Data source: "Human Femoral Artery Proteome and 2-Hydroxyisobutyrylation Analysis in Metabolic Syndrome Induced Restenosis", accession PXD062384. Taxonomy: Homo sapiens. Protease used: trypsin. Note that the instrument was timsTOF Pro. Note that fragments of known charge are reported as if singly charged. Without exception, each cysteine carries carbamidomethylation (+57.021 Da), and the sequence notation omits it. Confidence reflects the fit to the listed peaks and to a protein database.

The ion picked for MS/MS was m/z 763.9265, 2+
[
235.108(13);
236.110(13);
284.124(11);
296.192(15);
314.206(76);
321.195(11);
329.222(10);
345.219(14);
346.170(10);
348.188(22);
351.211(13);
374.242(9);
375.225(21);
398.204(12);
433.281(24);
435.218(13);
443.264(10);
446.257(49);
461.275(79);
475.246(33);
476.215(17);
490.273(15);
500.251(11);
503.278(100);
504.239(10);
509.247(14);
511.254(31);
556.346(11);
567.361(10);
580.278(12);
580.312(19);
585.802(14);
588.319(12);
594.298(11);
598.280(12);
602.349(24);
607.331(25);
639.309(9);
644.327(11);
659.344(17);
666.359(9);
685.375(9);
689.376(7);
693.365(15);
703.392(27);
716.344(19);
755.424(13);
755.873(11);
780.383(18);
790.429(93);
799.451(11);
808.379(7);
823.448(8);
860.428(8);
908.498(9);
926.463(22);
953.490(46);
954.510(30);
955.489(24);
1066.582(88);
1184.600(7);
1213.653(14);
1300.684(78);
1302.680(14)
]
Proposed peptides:
1) LLSFLKDVYVDSK	0.90
Elemental formula: C72H115N15O21
Calculated mass: 1525.8392 Da
Mass error: -0.5 ppm
Share of listed intensity explained: 34%
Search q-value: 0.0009
From protein: NADH dehydrogenase [ubiquinone] 1 alpha subcomplex assembly factor 4 (NDUFAF4, Q9P032)
Measured neutral mass: 1525.838 Da
Residues whose order the peaks leave open: K6-K13
Explained peaks: 296.192 b3-H2O; 314.206 b3; 433.281 a4; 443.264 b4-H2O; 461.275 b4; 556.346 b5-H2O; 607.331 y10²⁺; 755.424 parent-NH3²⁺; 808.379 y7-NH3; 953.490 y8; 1066.582 y9; 1213.653 y10; 1300.684 y11